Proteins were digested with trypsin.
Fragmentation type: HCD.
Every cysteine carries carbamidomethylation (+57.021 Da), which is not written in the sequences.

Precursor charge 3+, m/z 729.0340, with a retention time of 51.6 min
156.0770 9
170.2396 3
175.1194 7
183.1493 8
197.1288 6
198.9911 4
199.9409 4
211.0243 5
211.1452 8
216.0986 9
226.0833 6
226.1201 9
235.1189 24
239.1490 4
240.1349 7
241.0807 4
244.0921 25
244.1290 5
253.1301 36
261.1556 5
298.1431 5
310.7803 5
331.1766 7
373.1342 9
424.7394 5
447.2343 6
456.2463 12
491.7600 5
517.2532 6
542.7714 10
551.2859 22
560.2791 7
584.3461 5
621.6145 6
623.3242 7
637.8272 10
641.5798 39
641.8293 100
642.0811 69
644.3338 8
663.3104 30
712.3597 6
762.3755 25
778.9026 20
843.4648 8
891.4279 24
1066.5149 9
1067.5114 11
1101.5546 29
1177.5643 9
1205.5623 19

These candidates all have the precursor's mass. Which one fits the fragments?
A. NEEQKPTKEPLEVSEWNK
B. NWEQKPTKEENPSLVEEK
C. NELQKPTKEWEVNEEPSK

Which one? A, NEEQKPTKEPLEVSEWNK.

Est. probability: 0.99
Peak identities: 216.10 a2, 226.08 b2-H2O, 244.09 b2, 244.13 y2-NH3, 261.16 y2, 373.13 b3, 447.23 y3, 456.25 int. PTKE, 542.77 b9(2+), 551.29 y9(2+), 663.31 y5, 712.36 b12(2+), 762.38 y6, 778.90 y13(2+), 891.43 y7, 1066.51 b9-H2O, 1067.51 b9-NH3, 1101.55 y9